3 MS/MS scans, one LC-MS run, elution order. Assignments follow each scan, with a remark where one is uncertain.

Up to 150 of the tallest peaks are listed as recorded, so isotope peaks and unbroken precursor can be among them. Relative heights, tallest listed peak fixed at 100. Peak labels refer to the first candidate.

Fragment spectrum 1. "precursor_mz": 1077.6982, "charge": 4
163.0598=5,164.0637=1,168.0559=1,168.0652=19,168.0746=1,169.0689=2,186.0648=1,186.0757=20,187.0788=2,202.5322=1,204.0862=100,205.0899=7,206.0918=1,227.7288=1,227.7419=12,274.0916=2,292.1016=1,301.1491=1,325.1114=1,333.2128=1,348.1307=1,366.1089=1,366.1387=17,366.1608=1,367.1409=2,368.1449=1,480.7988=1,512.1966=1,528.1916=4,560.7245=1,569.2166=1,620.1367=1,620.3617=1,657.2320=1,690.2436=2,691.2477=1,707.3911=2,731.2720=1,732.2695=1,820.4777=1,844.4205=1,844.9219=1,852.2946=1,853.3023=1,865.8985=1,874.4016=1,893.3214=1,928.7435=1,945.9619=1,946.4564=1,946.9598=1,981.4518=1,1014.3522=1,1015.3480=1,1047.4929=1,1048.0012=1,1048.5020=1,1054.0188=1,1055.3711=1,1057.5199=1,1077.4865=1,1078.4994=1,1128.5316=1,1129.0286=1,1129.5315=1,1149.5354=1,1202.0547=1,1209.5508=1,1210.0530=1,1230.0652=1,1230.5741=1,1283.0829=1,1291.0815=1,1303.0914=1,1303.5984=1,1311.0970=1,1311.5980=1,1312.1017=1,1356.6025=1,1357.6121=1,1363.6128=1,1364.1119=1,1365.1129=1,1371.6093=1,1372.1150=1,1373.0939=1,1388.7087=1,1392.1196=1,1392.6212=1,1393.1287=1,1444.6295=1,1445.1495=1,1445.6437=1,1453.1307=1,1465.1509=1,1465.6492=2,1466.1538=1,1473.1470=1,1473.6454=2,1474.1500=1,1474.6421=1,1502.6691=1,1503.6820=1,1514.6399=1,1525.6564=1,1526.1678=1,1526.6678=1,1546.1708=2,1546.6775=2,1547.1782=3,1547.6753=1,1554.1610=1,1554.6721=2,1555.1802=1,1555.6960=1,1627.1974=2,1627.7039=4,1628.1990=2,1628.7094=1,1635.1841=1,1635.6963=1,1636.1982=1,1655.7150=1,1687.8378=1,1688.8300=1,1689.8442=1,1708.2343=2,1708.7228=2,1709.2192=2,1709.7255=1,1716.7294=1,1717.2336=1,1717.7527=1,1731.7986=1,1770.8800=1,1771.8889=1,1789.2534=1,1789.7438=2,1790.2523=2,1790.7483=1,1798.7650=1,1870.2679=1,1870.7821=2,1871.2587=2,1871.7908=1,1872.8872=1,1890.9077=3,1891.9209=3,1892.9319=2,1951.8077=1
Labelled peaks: no assignments
Suggested sequence: no reliable match

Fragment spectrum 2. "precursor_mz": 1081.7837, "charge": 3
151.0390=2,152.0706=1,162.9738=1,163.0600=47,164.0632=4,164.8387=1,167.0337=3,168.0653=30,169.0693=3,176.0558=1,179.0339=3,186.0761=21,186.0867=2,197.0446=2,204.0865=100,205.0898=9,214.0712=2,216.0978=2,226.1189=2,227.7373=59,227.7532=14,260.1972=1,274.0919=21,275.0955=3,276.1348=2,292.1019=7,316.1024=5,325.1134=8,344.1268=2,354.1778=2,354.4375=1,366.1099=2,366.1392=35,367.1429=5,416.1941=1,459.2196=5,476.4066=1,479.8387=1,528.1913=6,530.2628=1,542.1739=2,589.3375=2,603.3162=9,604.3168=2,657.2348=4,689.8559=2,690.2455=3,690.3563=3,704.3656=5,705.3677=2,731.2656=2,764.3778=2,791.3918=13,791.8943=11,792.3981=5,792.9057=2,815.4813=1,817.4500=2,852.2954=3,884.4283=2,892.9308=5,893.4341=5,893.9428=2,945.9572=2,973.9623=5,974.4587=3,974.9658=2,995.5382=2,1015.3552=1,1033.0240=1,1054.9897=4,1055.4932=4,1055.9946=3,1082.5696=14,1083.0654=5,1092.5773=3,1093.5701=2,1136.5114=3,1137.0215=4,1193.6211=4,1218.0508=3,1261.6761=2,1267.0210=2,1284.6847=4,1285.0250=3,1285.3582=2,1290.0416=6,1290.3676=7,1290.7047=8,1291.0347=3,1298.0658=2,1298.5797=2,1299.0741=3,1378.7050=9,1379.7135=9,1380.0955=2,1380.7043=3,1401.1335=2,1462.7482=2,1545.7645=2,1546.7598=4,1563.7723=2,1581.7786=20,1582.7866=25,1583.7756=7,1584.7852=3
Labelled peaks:
- 260.1972: y2 +IK
- 603.3162: y5 +PDM
- 704.3656: y6 +T
- 817.4500: y7 +I
- 1092.5773: y9 +FQ
- 1193.6211: y10 +T
- 186.0867: b2 +NA
- 416.1941: b4-H2O
- 168.0653: HexNAc-2H2O oxonium
- 186.0761: HexNAc-H2O oxonium
- 204.0865: HexNAc oxonium
- 366.1392: HexHexNAc oxonium
- 528.1913: Hex2HexNAc oxonium
- 689.8559: Y0^2+
- 791.3918: Y1^2+
- 892.9308: Y2^2+
- 973.9623: Y3^2+
- 1054.9897: Y4^2+
- 1378.7050: Y0
- 1581.7786: Y1
- 276.1348: internal FQ
- 344.1268: internal PDM
- 169.0693: HexNAc-2H2O oxonium 13C
- 205.0898: HexNAc oxonium 13C
- 367.1429: HexHexNAc oxonium 13C
- 604.3168: y5 13C
- 690.3563: Y0^2+ 13C
- 705.3677: y6 13C
- 791.8943: Y1^2+ 13C
- 792.3981: Y1^2+ 13C2
- 792.9057: Y1^2+ 13C3
- 893.4341: Y2^2+ 13C
- 893.9428: Y2^2+ 13C2
- 974.4587: Y3^2+ 13C
- 974.9658: Y3^2+ 13C2
- 1055.4932: Y4^2+ 13C
- 1055.9946: Y4^2+ 13C2
- 1379.7135: Y0 13C
- 1582.7866: Y1 13C
Suggested sequence: NATFQITPDMIK with an N-glycan of about 1865 Da, composition not settled 0.90

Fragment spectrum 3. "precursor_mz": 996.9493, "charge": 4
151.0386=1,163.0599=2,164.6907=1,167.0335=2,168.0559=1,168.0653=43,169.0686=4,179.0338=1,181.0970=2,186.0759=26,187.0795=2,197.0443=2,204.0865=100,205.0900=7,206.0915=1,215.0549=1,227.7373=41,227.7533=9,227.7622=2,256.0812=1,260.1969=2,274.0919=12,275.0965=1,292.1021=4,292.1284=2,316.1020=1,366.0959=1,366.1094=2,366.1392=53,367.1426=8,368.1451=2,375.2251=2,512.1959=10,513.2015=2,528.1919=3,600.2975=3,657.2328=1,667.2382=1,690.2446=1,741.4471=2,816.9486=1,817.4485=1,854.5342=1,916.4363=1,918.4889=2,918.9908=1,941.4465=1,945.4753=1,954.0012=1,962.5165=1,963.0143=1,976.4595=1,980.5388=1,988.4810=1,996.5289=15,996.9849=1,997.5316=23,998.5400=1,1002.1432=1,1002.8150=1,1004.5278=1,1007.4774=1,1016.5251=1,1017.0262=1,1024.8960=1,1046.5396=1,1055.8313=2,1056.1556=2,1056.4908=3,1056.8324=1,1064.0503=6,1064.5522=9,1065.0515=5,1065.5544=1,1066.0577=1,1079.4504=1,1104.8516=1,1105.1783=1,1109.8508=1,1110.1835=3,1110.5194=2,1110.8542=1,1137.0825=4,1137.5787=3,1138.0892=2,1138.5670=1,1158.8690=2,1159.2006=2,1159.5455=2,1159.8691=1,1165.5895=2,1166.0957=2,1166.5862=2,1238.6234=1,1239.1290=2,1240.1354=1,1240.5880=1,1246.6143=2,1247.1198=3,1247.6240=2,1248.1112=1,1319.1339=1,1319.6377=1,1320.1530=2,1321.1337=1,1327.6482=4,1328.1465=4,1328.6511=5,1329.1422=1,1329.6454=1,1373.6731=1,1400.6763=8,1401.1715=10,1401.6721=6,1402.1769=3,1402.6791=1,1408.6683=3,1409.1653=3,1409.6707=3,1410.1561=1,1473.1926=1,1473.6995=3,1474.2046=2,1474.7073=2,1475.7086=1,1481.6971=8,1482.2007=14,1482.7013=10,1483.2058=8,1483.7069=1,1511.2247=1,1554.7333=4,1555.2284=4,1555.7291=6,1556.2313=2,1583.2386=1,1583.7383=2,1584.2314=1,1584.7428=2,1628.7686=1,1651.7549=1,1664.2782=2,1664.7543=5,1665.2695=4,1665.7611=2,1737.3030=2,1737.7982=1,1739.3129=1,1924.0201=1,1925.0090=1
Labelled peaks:
- 260.1969: y2 +LK
- 375.2251: y3 +D
- 741.4471: y7
- 854.5342: y8 +L
- 816.9486: y15^2+
- 292.1284: b2 +YQ
- 1240.5880: b11
- 168.0653: HexNAc-2H2O oxonium
- 186.0759: HexNAc-H2O oxonium
- 204.0865: HexNAc oxonium
- 274.0919: NeuAc-H2O oxonium
- 292.1021: NeuAc oxonium
- 366.1392: HexHexNAc oxonium
- 512.1959: HexHexNAcFuc oxonium
- 528.1919: Hex2HexNAc oxonium
- 657.2328: HexHexNAcNeuAc oxonium
- 962.5165: Y0^2+
- 1064.0503: Y1^2+
- 1137.0825: Y1+Fuc^2+
- 1165.5895: Y2^2+
- 1238.6234: Y2+Fuc^2+
- 1246.6143: Y3^2+
- 1327.6482: Y4^2+
- 1408.6683: Y5^2+
- 1924.0201: Y0
- 169.0686: HexNAc-2H2O oxonium 13C
- 187.0795: HexNAc-H2O oxonium 13C
- 205.0900: HexNAc oxonium 13C
- 206.0915: HexNAc oxonium 13C2
- 275.0965: NeuAc-H2O oxonium 13C
- 367.1426: HexHexNAc oxonium 13C
- 368.1451: HexHexNAc oxonium 13C2
- 513.2015: HexHexNAcFuc oxonium 13C
- 817.4485: y15^2+ 13C
- 963.0143: Y0^2+ 13C
- 1064.5522: Y1^2+ 13C
- 1065.0515: Y1^2+ 13C2
- 1065.5544: Y1^2+ 13C3
- 1137.5787: Y1+Fuc^2+ 13C
- 1138.0892: Y1+Fuc^2+ 13C2
- 1166.0957: Y2^2+ 13C
- 1239.1290: Y2+Fuc^2+ 13C
- 1247.1198: Y3^2+ 13C
- 1247.6240: Y3^2+ 13C2
- 1328.1465: Y4^2+ 13C
- 1328.6511: Y4^2+ 13C2
- 1329.1422: Y4^2+ 13C3
- 1409.1653: Y5^2+ 13C
- 1409.6707: Y5^2+ 13C2
- 1925.0090: Y0 13C
Suggested sequence: YQPIN[Glycan:HexNAc4Hex5Fuc1NeuAc1]STHELGPLVDLK via the M+1 peak 0.90
PTMs: an N-glycan of composition HexNAc4Hex5Fuc1NeuAc1 on N5; Theoretical neutral mass: 3982.7451 Da

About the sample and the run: The proteins were cleaved with trypsin. Fragmentation: HCD.